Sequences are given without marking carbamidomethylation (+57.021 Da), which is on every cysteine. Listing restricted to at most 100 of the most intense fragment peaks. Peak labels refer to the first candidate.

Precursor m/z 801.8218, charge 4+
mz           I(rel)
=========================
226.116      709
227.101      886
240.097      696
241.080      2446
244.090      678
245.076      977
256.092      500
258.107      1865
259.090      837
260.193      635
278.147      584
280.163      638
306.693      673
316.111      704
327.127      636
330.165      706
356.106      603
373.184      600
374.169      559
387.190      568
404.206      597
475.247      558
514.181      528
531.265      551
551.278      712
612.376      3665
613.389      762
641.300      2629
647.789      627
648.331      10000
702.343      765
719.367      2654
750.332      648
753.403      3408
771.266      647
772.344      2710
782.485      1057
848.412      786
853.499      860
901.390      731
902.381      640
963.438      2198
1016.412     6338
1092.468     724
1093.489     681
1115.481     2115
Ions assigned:
404.206,y3
551.278,y4
648.331,y5
719.367,y6
848.412,y7
963.438,y8
1092.468,y9
641.300,b5
772.344,b6
901.390,b7
1016.412,b8
1115.481,b9
387.190,y3-17
702.343,y6-17
240.097,int. EQ-18
241.080,int. EE-18
245.076,int. ED
258.107,int. EQ
259.090,int. EE
316.111,int. DEA
373.184,int. PFQ
374.169,int. EML
Peptide: [Gln->pyro-Glu]-QREMLMEDVGS[Phospho]EEEQEEEDEAPFQEK
Estimated probability: 0.90
Modified residues: cyclisation to pyroglutamate on the N-terminus and phosphorylation on S11 | Elemental formula: C128H195N32O58PS2 | Calculated monoisotopic mass: 3203.2472 Da | Matched intensity: 66% | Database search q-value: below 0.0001 | Order not fixed by the main ion series: Q1-L5, G10-E17, Q24-K26

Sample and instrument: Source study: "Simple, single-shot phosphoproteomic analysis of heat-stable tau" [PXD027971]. The study's record names Macaca mulatta and Rattus norvegicus. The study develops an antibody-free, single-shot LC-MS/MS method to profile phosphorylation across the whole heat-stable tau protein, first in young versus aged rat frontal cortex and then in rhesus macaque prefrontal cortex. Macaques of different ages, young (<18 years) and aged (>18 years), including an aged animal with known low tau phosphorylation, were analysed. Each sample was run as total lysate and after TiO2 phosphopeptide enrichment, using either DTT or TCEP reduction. The sample: material: dorsolateral prefrontal cortex; time: 19.5 years of age; age group: aged, low tau phosphorylation; extract: heat-stable fraction, TiO2 phosphopeptide enrichment. Protease used: trypsin. Instrument: Q Exactive.